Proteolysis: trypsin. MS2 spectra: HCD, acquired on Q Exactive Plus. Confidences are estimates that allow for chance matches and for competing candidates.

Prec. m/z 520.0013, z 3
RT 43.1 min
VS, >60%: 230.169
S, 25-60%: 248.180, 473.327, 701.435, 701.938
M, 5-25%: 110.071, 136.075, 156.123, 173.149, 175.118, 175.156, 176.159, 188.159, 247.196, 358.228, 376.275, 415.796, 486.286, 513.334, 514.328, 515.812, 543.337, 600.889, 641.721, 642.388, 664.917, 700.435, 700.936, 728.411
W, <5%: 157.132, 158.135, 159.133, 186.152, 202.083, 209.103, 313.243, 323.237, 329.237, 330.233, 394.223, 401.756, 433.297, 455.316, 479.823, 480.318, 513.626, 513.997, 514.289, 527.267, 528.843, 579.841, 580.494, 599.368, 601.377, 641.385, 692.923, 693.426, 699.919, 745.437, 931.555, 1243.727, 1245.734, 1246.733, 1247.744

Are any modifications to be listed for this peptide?
Yes, it bears a TMT 6/10/11-plex tag on the N-terminus, a TMT 6/10/11-plex tag on K5 and a TMT 6/10/11-plex tag on K7.

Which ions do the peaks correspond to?
376.275 = y1 +K(tmt), 473.327 = y2 +P, 415.796 = y3^2 +K(tmt), 480.318 = y4^2 +E, 600.889 = y6^2 +QL, 358.228 = b1 +(tmt)-Q, 486.286 = b2 +Q, 599.368 = b3 +L, 728.411 = b4 +E, 543.337 = b5^2 +K(tmt), 455.316 = y2-H2O, 330.233 = a1, 513.997 = precursor-H2O^3, 514.328 = precursor-NH3^3, 230.169 = cleaved tag

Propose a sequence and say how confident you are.
(tmt)-QQLEK(tmt)PK(tmt)
Match probability: 99%

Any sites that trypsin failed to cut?
Missed cleavages: none.

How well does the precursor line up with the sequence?
Since the calculated m/z is 520.0026, the error works out to -2.4 ppm.

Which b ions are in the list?
b1, b2, b3, b4 and b5.

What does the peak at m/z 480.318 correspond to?
The peak at m/z 480.318 is the ion y4^2, which here means the last 4 residues (EKPK), charge 2+.